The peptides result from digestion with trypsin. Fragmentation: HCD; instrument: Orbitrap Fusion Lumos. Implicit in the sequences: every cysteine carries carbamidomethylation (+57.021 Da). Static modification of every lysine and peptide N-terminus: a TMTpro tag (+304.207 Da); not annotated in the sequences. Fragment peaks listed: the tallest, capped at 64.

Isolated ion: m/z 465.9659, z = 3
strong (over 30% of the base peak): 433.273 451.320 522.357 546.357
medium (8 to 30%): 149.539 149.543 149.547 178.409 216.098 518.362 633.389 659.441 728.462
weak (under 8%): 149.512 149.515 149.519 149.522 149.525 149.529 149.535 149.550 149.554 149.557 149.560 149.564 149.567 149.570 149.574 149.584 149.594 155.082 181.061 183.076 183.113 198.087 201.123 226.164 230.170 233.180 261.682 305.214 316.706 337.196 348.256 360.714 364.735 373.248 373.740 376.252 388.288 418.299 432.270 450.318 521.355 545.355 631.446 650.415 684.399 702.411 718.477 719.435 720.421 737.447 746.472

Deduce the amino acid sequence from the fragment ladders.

The precursor sits at m/z 465.9659 with charge 3+, so the neutral mass is 1394.876 Da.

We read the y series from the C-terminus, starting from water plus a proton (19.018):
y1 451.320: +432.302 = K(+304.21)
y2 522.357: +71.037 = A
y3 650.415: +128.058 = Q
y4 737.447: +87.032 = S
Subtracting the last y ion from MH+: 658.44 = a gap (residues unknown)

b series from the N-terminal end, starting value H+ (1.007):
b1 376.252: +375.245 = A with the terminal +304.21
b2 433.273: +57.021 = G
b3 546.357: +113.084 = L/I
b4 659.441: +113.084 = L/I
b5 746.472: +87.031 = S
Gap between the last b ion and the whole peptide (MH+, less water): 631.40 = a gap (residues unknown)

The peptide AGLLSQAK is the match, with a theoretical mass of 1394.874 Da. The mass differences alone cannot distinguish L from I.

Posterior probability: 99%
Matched peaks: {"y1": 451.32, "y1²⁺": 226.16, "y2": 522.36, "y2²⁺": 261.68, "y3": 650.42, "y4": 737.45, "b1": 376.25, "b2": 433.27, "b3": 546.36, "b4": 659.44, "b5": 746.47, "y3-NH3": 633.39, "y4-H2O": 719.44, "y4-NH3": 720.42, "y4-NH3²⁺": 360.71, "b5-H2O": 728.46, "a1": 348.26, "a3": 518.36, "a4": 631.45, "a5": 718.48, "internal LS-H2O": 183.11, "internal SQ-H2O": 198.09, "internal LS": 201.12, "internal SQ": 216.10, "intact tag": 305.21}